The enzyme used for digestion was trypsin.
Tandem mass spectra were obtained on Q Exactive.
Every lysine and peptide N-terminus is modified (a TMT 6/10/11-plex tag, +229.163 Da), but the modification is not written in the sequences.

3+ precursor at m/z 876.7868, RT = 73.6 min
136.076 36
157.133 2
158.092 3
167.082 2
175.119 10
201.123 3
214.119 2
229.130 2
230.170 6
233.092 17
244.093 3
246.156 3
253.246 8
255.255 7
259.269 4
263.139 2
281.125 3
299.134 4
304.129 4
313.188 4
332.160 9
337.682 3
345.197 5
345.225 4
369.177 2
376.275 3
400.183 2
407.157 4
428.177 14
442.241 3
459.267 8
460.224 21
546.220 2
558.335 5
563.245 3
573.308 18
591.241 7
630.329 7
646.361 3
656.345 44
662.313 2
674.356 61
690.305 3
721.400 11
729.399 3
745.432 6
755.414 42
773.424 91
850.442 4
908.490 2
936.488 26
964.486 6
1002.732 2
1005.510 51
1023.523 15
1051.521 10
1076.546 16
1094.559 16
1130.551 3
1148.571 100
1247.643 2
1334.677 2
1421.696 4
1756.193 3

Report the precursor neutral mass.
2627.339 Da; that is (m/z − 1.00728) times 3.

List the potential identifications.
DDITVYSALSSVPSNEYVNVAR (prob. 0.99)

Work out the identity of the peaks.
1148.571: y10, 773.424: b5, 674.356: b4, 1005.510: b7-H2O, 656.345: b4-H2O, 755.414: b5-H2O, 136.076: immonium Y, 936.488: b6, 460.224: b2, 573.308: b3, 1094.559: b8, 1076.546: b8-H2O, 1023.523: b7, 428.177: internal PSNE, 721.400: y6, 1051.521: y9, 175.119: y1, 459.267: y4, 591.241: internal PSNEY, 964.486: y8, 745.432: a5, 230.170: whole tag, 345.197: b1, 558.335: y5, 299.134: internal PSN, 345.225: y3, 407.157: internal NEY, 850.442: y7, 1421.696: y13, 313.188: internal VNV, 281.125: internal PSN-H2O, 646.361: a4, 1130.551: y10-H2O, 246.156: y2, 201.123: internal TV, 690.305: internal PSNEYV, 244.093: internal NE, 442.241: y4-NH3, 158.092: y1-NH3, 229.130: y2-NH3, 908.490: a6, 214.119: internal VN, 1334.677: y12, 1247.643: y11, 263.139: internal VY

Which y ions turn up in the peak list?
y1, y2, y3, y4, y5, y6, y7, y8, y9, y10, y11, y12 and y13.

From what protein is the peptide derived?
Translation elongation factor EF1B beta/delta subunit guanine nucleotide exchange domain-containing protein (KIW84_040318, A0A9D4X5T2, Pisum sativum), residues 35 to 56.

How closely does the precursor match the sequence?
Theory gives m/z 876.7833; the error is then +4.0 ppm.